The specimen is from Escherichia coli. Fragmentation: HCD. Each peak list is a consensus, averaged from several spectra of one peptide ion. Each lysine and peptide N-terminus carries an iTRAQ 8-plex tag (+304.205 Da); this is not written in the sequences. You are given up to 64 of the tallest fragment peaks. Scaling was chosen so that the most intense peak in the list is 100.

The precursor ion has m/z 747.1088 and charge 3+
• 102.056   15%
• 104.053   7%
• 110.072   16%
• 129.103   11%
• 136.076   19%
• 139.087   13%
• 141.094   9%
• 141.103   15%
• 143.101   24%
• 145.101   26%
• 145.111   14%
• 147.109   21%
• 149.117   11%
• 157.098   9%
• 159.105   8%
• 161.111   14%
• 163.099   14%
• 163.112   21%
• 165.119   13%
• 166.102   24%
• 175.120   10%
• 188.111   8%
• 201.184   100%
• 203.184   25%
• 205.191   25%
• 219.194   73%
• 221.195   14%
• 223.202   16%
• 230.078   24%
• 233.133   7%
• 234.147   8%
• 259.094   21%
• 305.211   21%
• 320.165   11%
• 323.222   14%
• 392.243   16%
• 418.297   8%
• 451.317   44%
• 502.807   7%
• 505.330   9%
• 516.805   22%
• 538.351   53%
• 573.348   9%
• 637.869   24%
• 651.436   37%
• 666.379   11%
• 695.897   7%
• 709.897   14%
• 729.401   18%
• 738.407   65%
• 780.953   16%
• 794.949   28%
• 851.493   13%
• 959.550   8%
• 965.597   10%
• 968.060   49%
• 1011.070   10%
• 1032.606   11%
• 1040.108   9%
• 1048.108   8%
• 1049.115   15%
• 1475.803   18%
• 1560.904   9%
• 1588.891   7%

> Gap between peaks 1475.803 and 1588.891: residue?
The observed gap, 113.088, agrees with the residue mass of leucine or isoleucine (L/I), 113.084.

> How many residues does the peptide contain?
The peptide has 15 residues.

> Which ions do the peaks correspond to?
imm(E) 102.056
cleaved tag 305.211
b1 392.243
y1 451.317
b2 505.330
b6^2 516.805
y2 538.351
b7^2 573.348
b8^2 637.869
y3 651.436
b9^2 666.379
b10^2 709.897
b11-H2O^2 729.401
b11^2 738.407
b12^2 794.949
b13^2 851.493
y7 965.597
b6 1032.606
b11 1475.803
a12 1560.904
b12 1588.891

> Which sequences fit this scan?
SLLREEIEGSGILSK (0.99)

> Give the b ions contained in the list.
b1, b2, b6, b7, b8, b9, b10, b11, b12 and b13.

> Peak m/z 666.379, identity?
Peak m/z 666.379 -> b9^2: the first 9 residues (SLLREEIEG), charge 2+.